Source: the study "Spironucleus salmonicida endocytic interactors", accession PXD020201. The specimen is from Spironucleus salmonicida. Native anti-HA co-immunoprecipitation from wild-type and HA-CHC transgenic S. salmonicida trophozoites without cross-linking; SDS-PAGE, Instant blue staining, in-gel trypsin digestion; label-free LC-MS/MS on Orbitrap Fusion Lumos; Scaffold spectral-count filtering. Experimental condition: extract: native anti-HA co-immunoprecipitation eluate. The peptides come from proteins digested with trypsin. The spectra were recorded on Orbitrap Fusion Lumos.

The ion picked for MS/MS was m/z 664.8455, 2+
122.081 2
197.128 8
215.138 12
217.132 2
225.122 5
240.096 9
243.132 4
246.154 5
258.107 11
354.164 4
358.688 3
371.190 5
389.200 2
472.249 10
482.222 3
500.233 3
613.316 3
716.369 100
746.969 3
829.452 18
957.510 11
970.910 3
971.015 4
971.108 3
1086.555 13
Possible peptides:
* EIEQLPFPEAR	near certain, 99%
PTMs: none; Elemental formula: C60H93N15O19; Theoretical neutral mass: 1327.6772 Da; Mass error: -0.6 ppm; Cleavages seen: 6 of 10; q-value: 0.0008; Protein match: Uncharacterized protein (SS50377_16296, V6LI42); Protein positions: 205-215; Species: Spironucleus salmonicida; Residues the ladder does not order: E1-I2, P6-F7, P8-E9, A10-R11
Peak labels: a2 at 215.138; b2-H2O at 225.122; EQ-H2O internal at 240.096; b2 at 243.132; y2 at 246.154; EQ internal at 258.107; b3-H2O at 354.164; y6 2+ at 358.688; IEQ internal at 371.190; y4 at 472.249; b4-H2O at 482.222; b4 at 500.233; b5 at 613.316; y6 at 716.369; y7 at 829.452; y8 at 957.510; y9 at 1086.555